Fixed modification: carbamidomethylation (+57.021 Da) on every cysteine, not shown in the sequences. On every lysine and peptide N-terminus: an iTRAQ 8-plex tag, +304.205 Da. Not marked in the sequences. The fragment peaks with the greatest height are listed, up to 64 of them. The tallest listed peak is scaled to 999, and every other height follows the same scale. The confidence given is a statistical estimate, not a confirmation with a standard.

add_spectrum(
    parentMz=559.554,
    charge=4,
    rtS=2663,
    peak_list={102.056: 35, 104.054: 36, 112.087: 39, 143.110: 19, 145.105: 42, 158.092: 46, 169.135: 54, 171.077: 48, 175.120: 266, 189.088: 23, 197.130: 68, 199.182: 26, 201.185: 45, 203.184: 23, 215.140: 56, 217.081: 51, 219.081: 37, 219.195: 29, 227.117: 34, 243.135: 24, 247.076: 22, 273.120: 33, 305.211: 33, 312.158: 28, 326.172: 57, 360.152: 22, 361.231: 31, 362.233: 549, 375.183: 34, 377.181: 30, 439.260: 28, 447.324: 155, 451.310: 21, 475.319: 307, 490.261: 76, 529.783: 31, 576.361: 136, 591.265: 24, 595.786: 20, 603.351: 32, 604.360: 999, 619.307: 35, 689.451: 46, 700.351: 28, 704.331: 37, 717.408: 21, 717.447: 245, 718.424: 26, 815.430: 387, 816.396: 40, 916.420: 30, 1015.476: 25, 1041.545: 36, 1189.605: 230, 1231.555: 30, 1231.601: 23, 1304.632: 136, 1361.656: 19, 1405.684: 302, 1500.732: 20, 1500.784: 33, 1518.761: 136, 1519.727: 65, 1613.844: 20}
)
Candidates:
#1 GIEILTDMSRPVELSDR, probability 99%
Mods: only the fixed ones
Calculated mass: 2234.1883 Da
Intensity explained: 85%
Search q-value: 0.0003
Protein: T-complex protein 1 subunit delta (CCT4, A0ABI7VRY6)
Species: Felis catus
Residues the ladder does not order: S9-R10, P11-V12, S15-D16
Assigned peaks: b3 = 604.360, b1 = 362.233, y7 = 815.430, b2 = 475.319, y12 = 1405.684, y1 = 175.120, b4 = 717.447, y10 = 1189.605, a2 = 447.324, y11 = 1304.632, y13 = 1518.761, a3 = 576.361, y4 = 490.261, internal PV = 197.130, internal PVE = 326.172, internal LT = 215.140, internal PV-CO = 169.135, internal TD = 217.081, a4 = 689.451, y1-NH3 = 158.092, imm(R-NH3) = 112.087, internal MS = 219.081, y9-NH3 = 1041.545, imm(M) = 104.054, imm(E) = 102.056, y5 = 619.307, internal MSR = 375.183, cleaved tag = 305.211, y2-NH3 = 273.120, y9++ = 529.783, y3 = 377.181, internal PVEL = 439.260, internal IE = 243.135, internal TD-CO = 189.088, y3-NH3 = 360.152, internal DM = 247.076, y14-H2O = 1613.844

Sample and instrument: The origin of the sample is Felis catus. Experimental condition: time: 7 days post-infection. Protease: trypsin. Acquisition instrument: TripleTOF 5600.